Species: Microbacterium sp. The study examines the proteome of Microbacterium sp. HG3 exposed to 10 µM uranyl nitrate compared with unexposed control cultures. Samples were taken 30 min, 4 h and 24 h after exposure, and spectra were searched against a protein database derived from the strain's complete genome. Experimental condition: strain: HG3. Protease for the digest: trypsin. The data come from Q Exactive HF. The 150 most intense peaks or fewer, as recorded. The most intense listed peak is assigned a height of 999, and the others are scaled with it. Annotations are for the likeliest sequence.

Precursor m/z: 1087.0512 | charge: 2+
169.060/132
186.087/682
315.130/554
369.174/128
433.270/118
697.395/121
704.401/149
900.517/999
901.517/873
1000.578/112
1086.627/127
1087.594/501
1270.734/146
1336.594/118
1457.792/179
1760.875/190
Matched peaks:
433.27  y4
704.40  y7 +GDV
900.52  y9 +PV
1270.73  y13
186.09  b2 +GQ
315.13  b3 +E
169.06  b2-NH3
369.17  int(PVGD)
901.52  y9 isotope
Possible sequences:
- GQEVSDTGEAISVPVGDVTKGK - 90%
PTMs: none | Elemental formula: C91H153N25O36 | Monoisotopic mass: 2172.0910 Da | Precursor error: -1.5 ppm | Bonds covered: 6 of 21 | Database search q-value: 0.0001 | Precursor neutral mass: 2172.088 Da